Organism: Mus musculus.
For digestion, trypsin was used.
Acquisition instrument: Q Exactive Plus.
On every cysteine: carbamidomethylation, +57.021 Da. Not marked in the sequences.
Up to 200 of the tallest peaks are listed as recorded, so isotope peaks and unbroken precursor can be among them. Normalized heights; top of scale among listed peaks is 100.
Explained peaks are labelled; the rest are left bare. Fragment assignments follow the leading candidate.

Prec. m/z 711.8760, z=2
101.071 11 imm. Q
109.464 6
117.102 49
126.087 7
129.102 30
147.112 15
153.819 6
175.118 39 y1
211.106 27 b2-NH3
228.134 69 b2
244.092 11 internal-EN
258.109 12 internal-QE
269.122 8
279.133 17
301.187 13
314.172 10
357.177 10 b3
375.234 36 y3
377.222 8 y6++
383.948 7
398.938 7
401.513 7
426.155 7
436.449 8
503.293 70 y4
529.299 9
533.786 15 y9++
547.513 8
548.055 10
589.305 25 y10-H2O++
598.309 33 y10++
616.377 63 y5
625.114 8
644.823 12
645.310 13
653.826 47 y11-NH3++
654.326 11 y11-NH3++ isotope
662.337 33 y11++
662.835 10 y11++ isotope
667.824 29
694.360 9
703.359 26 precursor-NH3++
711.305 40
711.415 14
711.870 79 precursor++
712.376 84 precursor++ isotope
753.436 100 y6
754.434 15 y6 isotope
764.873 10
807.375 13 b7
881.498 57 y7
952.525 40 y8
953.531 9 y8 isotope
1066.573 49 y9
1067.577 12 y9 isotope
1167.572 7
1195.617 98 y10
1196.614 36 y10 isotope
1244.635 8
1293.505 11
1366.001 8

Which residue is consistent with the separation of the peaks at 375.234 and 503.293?
The spacing of 128.059 matches glutamine (Q), whose residue mass is 128.059.

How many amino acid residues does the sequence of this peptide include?
It contains 12 residues.

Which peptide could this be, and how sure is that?
1. VQENAQHIQSLR (confidence 99%)

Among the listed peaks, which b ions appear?
b2, b3 and b7.